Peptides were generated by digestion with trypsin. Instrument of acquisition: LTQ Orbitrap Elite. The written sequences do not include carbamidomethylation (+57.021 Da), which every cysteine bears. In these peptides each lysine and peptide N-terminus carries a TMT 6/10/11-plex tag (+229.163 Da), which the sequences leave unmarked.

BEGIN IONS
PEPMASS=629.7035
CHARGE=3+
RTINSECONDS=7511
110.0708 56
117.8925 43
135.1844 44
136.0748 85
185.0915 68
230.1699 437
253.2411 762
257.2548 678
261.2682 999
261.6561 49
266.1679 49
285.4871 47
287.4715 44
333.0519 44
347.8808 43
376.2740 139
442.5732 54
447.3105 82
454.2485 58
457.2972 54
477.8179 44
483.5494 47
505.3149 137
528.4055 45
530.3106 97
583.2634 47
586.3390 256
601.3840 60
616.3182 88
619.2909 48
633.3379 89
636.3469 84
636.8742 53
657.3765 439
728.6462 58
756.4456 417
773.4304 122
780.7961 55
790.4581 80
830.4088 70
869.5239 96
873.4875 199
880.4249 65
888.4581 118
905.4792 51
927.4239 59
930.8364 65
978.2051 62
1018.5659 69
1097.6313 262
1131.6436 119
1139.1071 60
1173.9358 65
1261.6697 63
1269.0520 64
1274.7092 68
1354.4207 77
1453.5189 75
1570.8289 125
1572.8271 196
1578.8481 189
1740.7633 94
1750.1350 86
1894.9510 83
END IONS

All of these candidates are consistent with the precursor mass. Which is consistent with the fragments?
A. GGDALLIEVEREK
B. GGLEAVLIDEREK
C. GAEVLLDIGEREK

B, namely GGLEAVLIDEREK.

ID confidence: 0.99
Peak annotations: 230.1699 (tag ion); 376.2740 (y1); 457.2972 (b3); 505.3149 (y2); 586.3390 (b4); 657.3765 (b5); 756.4456 (b6); 773.4304 (y4-NH3); 790.4581 (y4); 869.5239 (b7); 888.4581 (y5-NH3); 905.4792 (y5); 1018.5659 (y6); 1097.6313 (b9); 1131.6436 (y7)